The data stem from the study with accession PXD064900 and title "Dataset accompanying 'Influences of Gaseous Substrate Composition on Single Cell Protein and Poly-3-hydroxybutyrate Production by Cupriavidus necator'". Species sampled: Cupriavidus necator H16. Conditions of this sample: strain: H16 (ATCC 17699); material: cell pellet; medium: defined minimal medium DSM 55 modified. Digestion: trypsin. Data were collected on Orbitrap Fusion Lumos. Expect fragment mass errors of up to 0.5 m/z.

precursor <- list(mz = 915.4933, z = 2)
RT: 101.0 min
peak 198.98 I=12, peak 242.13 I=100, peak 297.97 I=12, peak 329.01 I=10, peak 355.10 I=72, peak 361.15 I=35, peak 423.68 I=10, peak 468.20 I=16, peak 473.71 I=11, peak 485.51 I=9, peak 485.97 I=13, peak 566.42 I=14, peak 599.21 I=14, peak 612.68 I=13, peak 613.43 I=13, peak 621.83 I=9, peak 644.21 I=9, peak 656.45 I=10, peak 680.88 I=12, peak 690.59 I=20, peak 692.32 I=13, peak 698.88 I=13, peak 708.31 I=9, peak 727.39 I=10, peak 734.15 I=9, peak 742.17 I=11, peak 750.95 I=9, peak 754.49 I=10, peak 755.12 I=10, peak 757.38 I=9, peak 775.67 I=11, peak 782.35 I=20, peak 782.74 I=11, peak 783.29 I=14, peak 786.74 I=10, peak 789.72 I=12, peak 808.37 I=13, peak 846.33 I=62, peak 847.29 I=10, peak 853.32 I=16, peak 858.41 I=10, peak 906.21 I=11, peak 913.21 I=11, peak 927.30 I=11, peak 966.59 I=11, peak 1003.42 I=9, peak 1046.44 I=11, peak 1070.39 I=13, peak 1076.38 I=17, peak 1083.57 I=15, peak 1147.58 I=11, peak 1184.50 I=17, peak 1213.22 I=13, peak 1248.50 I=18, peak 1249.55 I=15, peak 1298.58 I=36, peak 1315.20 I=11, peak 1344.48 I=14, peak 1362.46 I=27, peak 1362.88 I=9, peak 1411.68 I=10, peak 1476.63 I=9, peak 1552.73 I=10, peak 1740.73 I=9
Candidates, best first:
  LQLINTTEAPM[+15.9949]QISVR, 99%
Chemical formula: C78H136N22O26S
Calculated monoisotopic mass: 1828.9717 Da
Intensity explained: 38%
Cleavages seen: 8 of 15
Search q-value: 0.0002
Protein: Polyferredoxin (ccoG, Q0K9B0)
Protein's organism: Cupriavidus necator
Observed mass: 1828.972 Da
Order not fixed by the main ion series: L1-Q2, E8-A9, P10-I13, S14-R16
Fragment assignments:
b2+: 242.13
b3+: 355.10
y7+: 846.33
y3+: 361.15
y12+: 1362.46
y11+: 1248.50
b4+: 468.20
y11+ iso1: 1249.55
y9+: 1046.44
y10+: 1147.58
p-H2O++: 906.21
y7+ iso1: 847.29